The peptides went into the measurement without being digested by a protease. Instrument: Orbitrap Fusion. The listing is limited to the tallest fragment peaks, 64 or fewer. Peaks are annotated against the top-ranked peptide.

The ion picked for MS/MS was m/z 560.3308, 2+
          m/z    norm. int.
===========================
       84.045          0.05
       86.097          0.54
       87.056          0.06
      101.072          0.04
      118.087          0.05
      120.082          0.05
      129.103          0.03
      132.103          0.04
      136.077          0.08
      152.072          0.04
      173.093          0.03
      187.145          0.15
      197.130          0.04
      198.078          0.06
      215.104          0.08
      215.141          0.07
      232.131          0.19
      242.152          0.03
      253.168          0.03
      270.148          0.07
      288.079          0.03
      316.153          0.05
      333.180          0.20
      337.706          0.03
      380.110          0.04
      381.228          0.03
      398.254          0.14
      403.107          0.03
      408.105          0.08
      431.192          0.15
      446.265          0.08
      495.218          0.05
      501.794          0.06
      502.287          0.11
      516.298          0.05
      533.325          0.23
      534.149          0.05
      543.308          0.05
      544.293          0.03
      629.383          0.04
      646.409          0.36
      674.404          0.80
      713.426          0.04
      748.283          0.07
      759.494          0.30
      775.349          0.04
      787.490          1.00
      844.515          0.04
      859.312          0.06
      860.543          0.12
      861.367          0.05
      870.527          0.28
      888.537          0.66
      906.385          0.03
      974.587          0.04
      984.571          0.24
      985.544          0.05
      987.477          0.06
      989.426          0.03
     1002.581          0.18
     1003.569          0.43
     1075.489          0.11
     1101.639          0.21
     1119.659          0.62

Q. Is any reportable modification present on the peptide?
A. None to report.

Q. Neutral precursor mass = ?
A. 1118.647 Da, calculated as (m/z − 1.00728) × 2.

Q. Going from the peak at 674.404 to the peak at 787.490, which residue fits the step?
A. The step is 113.086; leucine or isoleucine (L/I) has residue mass 113.084 and matches it.

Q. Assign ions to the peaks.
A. 787.490 [b_6] | 674.404 [b_5] | 888.537 [b_7] | 1119.659 [precursor] | 86.097 [immonium L/I] | 646.409 [a_5] | 759.494 [a_6] | 870.527 [b_7-H2O] | 984.571 [b_8-H2O] | 333.180 [y_3] | 232.131 [y_2] | 1002.581 [b_8] | 187.145 [internal-IT-CO] | 398.254 [b_3] | 860.543 [a_7] | 215.104 [y_2-NH3] | 446.265 [y_4] | 136.077 [immonium Y] | 215.141 [internal-IT] | 87.056 [immonium N] | 501.794 [b_8^2] | 84.045 [immonium Q-NH3] | 316.153 [y_3-NH3] | 543.308 [b_4-H2O] | 118.087 [y_1] | 101.072 [immonium Q] | 197.130 [internal-IT-H2O] | 974.587 [a_8] | 544.293 [b_4-NH3] | 337.706 [b_5^2] | 381.228 [b_3-NH3] | 242.152 [internal-LQ] | 253.168 [b_2-NH3]

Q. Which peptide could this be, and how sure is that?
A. RLQYIITNV
Probability: 99%

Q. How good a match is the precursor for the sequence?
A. m/z (calc) = 560.3297; error = +2.0 ppm.